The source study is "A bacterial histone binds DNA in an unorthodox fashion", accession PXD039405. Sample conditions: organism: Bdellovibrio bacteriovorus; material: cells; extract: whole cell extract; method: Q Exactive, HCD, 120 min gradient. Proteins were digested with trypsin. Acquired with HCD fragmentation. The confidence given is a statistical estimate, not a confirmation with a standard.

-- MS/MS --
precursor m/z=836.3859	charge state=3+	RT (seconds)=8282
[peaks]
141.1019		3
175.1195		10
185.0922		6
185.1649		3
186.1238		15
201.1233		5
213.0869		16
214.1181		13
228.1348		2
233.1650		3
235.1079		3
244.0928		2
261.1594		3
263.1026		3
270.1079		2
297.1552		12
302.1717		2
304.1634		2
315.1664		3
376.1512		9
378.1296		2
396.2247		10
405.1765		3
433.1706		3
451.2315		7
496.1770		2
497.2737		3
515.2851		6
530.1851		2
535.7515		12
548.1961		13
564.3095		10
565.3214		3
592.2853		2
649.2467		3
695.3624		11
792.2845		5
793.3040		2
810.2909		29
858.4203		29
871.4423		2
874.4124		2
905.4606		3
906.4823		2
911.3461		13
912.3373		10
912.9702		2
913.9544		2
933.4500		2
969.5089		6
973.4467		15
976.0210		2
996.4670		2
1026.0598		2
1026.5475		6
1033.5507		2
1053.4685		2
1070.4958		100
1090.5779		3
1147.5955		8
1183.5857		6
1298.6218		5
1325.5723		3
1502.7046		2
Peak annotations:
ion	m/z
y1	175.1195
y2	304.1634
y3	451.2315
y4	564.3095
y5	695.3624
y6	858.4203
y7	973.4467
y8	1070.4958
y8++	535.7515
y9	1183.5857
y9++	592.2853
y10	1298.6218
b2	214.1181
b3	315.1664
b5	515.2851
y8-NH3	1053.4685
b3-H2O	297.1552
b4-H2O	396.2247
b5-H2O	497.2737
a2	186.1238
int. PD-CO	185.0922
int. VT	201.1233
int. PD	213.0869
int. LF-CO	233.1650
int. DF-CO	235.1079
int. LF	261.1594
int. DF	263.1026
int. PDG	270.1079
int. TVT	302.1717
int. PDY	376.1512
int. DFD	378.1296
int. PDGY	433.1706
int. PDGYD	548.1961
Possible peptides:
1. NVTVTPDGYDFDIPDYMLFER | 0.99
Modified residues: none | Molecular formula: C114H163N25O37S | Theoretical neutral mass: 2506.1362 Da | Precursor error: -0.1 ppm | Intensity explained: 73% | Bond coverage: 13 of 20 | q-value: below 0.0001 | Neutral mass: 2506.136 Da | Residues the ladder does not order: N1-V2, V4-T5, P6-F11